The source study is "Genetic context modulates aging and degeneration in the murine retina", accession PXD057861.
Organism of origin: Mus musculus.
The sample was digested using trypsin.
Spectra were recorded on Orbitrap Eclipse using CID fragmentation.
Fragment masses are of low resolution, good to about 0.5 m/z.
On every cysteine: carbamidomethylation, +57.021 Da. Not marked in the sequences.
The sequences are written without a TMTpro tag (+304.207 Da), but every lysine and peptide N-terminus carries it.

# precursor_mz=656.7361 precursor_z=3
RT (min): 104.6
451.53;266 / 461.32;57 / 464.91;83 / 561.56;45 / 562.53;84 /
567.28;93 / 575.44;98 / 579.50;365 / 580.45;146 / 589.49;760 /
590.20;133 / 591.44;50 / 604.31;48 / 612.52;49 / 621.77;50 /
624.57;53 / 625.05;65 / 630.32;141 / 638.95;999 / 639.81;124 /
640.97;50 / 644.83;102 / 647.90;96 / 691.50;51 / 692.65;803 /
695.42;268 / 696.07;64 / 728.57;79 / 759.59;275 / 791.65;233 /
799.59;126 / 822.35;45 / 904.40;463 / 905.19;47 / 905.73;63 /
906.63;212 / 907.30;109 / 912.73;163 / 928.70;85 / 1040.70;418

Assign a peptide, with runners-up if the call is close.
  IYFALQHVIQK | 99%

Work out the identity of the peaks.
451.53 is y1, 579.50 is y2, 692.65 is y3, 791.65 is y4, 928.70 is y5, 464.91 is y5++, 728.57 is b3, 799.59 is b4, 912.73 is b5, 1040.70 is b6, 589.49 is b7++, 638.95 is b8++, 695.42 is b9++, 759.59 is b10++, 561.56 is y2-H2O, 562.53 is y2-NH3, 580.45 is y2 iso1

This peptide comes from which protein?
Nuclear receptor ROR-beta (Rorb, Q8R1B8), residues 399 to 409.

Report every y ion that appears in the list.
y1, y2, y3, y4 and y5.

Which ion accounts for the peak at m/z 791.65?
m/z 791.65 is due to y4, that is, the last 4 residues (VIQK), charge 1+.